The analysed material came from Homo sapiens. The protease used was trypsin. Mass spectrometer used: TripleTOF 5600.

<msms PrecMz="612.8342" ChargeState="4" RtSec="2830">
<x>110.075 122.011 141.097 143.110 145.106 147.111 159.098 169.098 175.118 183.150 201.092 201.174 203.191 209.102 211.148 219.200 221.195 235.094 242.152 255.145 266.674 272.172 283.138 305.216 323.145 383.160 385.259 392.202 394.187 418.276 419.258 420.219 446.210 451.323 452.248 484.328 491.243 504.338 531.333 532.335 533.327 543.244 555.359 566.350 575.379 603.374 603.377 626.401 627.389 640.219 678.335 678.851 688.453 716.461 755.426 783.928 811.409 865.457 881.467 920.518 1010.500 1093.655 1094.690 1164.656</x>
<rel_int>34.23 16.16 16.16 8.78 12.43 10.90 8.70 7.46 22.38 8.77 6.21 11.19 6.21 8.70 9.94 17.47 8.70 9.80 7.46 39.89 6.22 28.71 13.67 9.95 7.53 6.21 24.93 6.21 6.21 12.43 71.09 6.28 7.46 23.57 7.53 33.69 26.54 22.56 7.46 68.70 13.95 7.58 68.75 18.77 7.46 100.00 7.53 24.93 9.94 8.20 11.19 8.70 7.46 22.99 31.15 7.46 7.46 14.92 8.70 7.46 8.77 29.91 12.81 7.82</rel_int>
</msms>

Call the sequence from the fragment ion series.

The 4+ precursor ion, m/z 612.8342, has neutral mass 2447.308 Da.

Start at 19.018 (water plus a proton) and follow the y series from the C-terminus:
y1 175.118: +156.100 = R
y2 272.172: +97.054 = P
y3 385.259: +113.087 = L/I
y4 484.328: +99.069 = V
y5 555.359: +71.031 = A
y6 626.401: +71.042 = A
y7 755.426: +129.025 = E
y 1164.656: +409.230 = a gap of unknown composition
MH+ minus the last y ion: 1283.66 = a gap of unknown composition

Stepping through the b ions from the N-terminus, beginning from a proton (1.007):
b1 419.258: +418.251 = N with the terminal +304.21
b2 532.335: +113.077 = L/I
b3 603.377: +71.042 = A
b4 716.461: +113.084 = L/I
b5 865.457: +148.996 = C(+45.99)

Given the precursor mass, the b ion at 865.457 and the y ion at 1164.656 break bonds that are 419.21 apart: a gap of unknown composition

Combined: (+304.21)-NLALC(+45.99)(419.21 Da)(409.230 Da)EAAVLPR. These steps give only the mass of each gap. I and L are not distinguished.

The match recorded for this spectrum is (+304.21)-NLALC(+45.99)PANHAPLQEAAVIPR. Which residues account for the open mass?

419.21 Da is PANH, whose residues add up to 419.192.
409.230 Da is APLQ, whose residues add up to 409.233.
The peptide's calculated mass is 2447.308 Da.

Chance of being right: 0.99
Identified fragments: y(1) = 175.118; y(2) = 272.172; y(3) = 385.259; y(4) = 484.328; y(5) = 555.359; y(6) = 626.401; y(7) = 755.426; y(10) = 1093.655; y(11) = 1164.656; b(1) = 419.258; b(2) = 532.335; b(3) = 603.377; b(4) = 716.461; b(5) = 865.457; b(10)²⁺ = 678.335; y(2)-NH3 = 255.145; y(15)-NH3²⁺ = 783.928; a(2) = 504.338; a(3) = 575.379; int. PA = 169.098; int. HA = 209.102; int. PAN = 283.138; int. ANH = 323.145